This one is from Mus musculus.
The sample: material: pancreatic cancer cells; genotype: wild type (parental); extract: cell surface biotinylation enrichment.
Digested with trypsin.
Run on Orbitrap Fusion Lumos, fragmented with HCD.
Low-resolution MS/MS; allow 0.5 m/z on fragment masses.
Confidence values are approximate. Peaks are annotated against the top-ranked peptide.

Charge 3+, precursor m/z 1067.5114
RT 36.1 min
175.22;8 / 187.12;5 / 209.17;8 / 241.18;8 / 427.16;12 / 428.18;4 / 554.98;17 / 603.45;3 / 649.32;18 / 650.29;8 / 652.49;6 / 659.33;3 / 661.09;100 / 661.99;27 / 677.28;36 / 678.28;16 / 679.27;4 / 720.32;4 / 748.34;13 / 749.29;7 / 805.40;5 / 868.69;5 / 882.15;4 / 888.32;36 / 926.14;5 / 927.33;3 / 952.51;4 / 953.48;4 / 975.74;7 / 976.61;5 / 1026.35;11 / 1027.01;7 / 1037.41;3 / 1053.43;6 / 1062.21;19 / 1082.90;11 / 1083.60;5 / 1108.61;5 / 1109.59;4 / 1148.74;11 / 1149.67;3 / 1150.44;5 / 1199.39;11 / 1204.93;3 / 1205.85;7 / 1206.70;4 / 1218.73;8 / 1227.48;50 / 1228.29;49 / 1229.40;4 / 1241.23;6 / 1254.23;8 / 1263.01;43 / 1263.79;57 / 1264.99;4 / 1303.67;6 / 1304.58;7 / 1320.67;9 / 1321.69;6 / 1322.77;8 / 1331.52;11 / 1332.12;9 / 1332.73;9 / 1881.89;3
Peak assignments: 661.09 y10(2+), 1227.48 y21(2+), 1263.01 y22(2+) or b23-18(2+), 677.28 b6, 649.32 a6, 554.98 y8(2+), 678.28 b6+i, 748.34 b7, 427.16 b4, 1082.90 y18(2+), 1026.35 y17(2+), 1331.52 y23(2+), 1320.67 y10, 175.22 y1, 241.18 b2, 749.29 b7+i, 975.74 y16(2+), 1321.69 y10+i, 1303.67 y10-17, 1150.44 b11, 1108.61 y8, 805.40 b8, 868.69 y14(2+), 428.18 b4+i, 1109.59 y8+i, 952.51 y7, 720.32 a7, 1037.41 b10, 659.33 b6-18
Sequence: (-17.03)-QEEGLHAGTMLTTLTAQDPDRYMQQNIR 99%
Precursor error: +3.0 ppm
Share of listed intensity explained: 54%
Protein: Cadherin-2 (Cdh2, P15116)
Position in protein: 506-533
Order not shown by the fragments: Q1-E2, E3-G4, T9-M10, T13-L14, T15-D18, P19-D20, Y22-I27